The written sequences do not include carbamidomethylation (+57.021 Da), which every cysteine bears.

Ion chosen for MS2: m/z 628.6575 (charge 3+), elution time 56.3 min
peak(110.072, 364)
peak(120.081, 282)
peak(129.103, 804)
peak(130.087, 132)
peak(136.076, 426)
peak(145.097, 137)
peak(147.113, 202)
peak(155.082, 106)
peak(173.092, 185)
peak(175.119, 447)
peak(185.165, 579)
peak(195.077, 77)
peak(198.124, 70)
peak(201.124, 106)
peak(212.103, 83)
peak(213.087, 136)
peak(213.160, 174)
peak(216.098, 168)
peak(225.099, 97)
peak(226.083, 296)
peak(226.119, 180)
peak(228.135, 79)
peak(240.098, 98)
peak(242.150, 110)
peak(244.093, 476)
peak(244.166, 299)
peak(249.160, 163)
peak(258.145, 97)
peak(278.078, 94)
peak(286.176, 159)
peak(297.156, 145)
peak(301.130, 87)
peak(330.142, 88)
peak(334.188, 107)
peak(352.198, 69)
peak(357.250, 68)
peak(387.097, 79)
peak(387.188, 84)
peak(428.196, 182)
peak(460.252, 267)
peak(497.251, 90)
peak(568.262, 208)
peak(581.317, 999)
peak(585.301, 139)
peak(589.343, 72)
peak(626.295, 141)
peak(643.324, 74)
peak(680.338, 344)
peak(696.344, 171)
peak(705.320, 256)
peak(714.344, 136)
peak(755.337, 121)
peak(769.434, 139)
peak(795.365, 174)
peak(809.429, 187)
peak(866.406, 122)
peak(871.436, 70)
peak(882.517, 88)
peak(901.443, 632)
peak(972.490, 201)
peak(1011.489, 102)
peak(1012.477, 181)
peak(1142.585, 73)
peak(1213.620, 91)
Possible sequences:
- VLNSQEALQPVHYEEK - 90%
PTMs: none
Elemental formula: C83H130N22O28
Mass error: +4.3 ppm
Cleavages seen: 7 of 15
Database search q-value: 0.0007
Taxon: Mus musculus
Observed mass: 1882.951 Da
Order taken from the database: V1-L2, N3-E6, L8-Q9, P10-V11, Y13-E15
Annotated peaks:
imm(H) 110.072
y1-H2O 129.103
y1-NH3 130.087
imm(Y) 136.076
y1 147.113
a2 185.165
b2 213.160
y2-H2O 258.145
int NSQ 330.142
int PVH 334.188
y3-H2O 387.188
int PVHY 497.251
y4 568.262
int PVHYE 626.295
y5 705.320
int PVHYEE 755.337
y7 901.443
y8-H2O 1011.489
y8-NH3 1012.477
y9 1142.585
y10 1213.620
Probably mixed in: SKPGAAMVEM(+15.99)ADGYAVDR [z=3] - y1 175.119, y4 460.252, b7 643.324, y6 680.338, y7 795.365, y8 866.406, b9 871.436

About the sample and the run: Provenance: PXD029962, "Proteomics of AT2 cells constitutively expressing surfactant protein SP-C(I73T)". The material is from Mus musculus. Conditions of this sample: strain: C57BL/6J; material: isolated lung alveolar type 2 cells; genotype: wild type (WT/CreERT). Proteolysis: trypsin. Spectra were recorded on Q Exactive HF using HCD fragmentation.